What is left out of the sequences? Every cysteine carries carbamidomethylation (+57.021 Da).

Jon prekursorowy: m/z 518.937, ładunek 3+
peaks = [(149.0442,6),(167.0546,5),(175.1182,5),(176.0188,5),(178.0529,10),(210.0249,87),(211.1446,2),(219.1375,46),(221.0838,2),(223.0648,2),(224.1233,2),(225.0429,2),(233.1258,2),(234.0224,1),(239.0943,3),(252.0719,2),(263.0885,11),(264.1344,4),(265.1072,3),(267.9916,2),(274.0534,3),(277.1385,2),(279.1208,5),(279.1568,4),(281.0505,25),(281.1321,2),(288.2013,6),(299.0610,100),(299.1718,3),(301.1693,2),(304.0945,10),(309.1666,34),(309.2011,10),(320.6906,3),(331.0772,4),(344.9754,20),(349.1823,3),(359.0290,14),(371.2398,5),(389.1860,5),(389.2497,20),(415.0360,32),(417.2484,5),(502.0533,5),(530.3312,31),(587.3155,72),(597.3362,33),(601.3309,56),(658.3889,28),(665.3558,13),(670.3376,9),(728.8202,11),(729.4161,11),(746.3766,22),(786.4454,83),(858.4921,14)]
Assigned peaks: {"175.1182": "y1+ +R", "288.2013": "y2+ +I", "417.2484": "y3+ +E", "530.3312": "y4+ +L", "658.3889": "y5+ +Q", "729.4161": "y6+ +A", "786.4454": "y7+ +G", "304.0945": "b3+ +MGD", "320.6906": "y5-H2O++"}
Candidate sequences:
#1 MGDLPPSAGAQLEIR (confidence 0.99)
PTMs: none; Elemental formula: C66H111N19O22S; Calculated mass: 1553.7872 Da; Share of listed intensity explained: 20%; Cleavages seen: 8 of 14; Order taken from the database: M1-D3, L4-A8

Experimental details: The proteins were cleaved with trypsin. Analysis was carried out on Q Exactive.